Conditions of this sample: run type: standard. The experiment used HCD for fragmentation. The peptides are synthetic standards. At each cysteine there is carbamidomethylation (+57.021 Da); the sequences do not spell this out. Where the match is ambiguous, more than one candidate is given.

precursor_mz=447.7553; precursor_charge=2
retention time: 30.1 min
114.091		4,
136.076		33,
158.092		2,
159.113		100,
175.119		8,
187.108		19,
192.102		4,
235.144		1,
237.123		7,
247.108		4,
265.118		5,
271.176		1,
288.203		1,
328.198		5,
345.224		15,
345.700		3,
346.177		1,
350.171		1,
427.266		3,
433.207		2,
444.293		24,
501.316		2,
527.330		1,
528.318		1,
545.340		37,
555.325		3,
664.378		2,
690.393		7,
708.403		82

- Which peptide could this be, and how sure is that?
  SVYTVGLR
Confidence: firm, 99%

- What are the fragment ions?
  159.11 [a2] | 708.40 [y6] | 545.34 [y5] | 136.08 [Imm-Y] | 444.29 [y4] | 187.11 [b2] | 345.22 [y3] | 175.12 [y1] | 690.39 [y6-H2O] | 237.12 [int. YT-CO] | 265.12 [int. YT] | 328.20 [y3-NH3] | 247.11 [int. YT-H2O] | 345.70 [y6-H2O^2+] | 427.27 [y4-NH3] | 158.09 [y1-NH3] | 433.21 [b4-H2O] | 350.17 [b3] | 527.33 [y5-H2O] | 271.18 [y2-NH3] | 528.32 [y5-NH3] | 288.20 [y2]

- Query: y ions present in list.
  y1, y2, y3, y4, y5 and y6.

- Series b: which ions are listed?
  b2 and b3.

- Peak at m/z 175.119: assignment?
  At m/z 175.119: y1, corresponding to the last residue (R), charge 1+.